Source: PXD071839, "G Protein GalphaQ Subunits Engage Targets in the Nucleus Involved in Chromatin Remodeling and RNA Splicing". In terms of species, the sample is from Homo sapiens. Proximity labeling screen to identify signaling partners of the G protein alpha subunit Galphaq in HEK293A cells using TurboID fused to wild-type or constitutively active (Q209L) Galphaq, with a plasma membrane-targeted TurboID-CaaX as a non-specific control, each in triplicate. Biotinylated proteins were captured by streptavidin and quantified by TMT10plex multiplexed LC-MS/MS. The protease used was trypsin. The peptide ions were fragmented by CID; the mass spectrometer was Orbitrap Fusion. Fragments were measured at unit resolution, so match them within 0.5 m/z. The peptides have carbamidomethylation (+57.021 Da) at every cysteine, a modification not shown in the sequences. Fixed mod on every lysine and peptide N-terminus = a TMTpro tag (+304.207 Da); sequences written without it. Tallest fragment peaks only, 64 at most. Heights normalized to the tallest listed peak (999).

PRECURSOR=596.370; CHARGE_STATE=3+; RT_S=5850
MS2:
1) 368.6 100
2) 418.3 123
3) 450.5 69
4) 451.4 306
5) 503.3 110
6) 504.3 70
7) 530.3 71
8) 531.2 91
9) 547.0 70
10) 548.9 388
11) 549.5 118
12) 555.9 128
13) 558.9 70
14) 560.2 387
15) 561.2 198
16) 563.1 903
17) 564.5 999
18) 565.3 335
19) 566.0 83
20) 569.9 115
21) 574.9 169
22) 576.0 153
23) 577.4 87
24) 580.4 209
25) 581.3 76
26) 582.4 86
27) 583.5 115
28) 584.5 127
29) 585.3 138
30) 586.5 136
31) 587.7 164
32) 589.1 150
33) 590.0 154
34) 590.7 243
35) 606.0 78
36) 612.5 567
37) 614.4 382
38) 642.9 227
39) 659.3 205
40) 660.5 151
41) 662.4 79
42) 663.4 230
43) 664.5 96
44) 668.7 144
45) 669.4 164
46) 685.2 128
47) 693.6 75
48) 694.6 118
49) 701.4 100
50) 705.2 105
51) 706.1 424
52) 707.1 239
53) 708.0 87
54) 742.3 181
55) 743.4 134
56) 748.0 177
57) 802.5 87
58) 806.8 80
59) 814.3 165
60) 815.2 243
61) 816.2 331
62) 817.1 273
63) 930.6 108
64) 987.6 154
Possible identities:
  LPTSVQGHVLK - near certain, 99%
Mods: only the fixed ones
Elemental formula: C69[13C]14H141N17[15N]4O21
Calculated mass: 1786.0962 Da
Cleavages seen: 7 of 10
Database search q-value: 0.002
Source protein: Mediator of RNA polymerase II transcription subunit 12 (MED12, Q93074)
Position in protein: 1435-1445
Measured neutral mass: 1786.088 Da
Residues the ladder does not order: P2-V5
Ions assigned:
| m/z | ion |
|---|---|
| 451.4 | y1+ |
| 564.5 | y2+ |
| 663.4 | y3+ |
| 418.3 | b1+ |
| 802.5 | b5+ |
| 930.6 | b6+ |
| 987.6 | b7+ |
| 563.1 | b8++ |
| 612.5 | b9++ |
| 590.7 | parent-H2O+++ |
| 664.5 | y3+ isotope |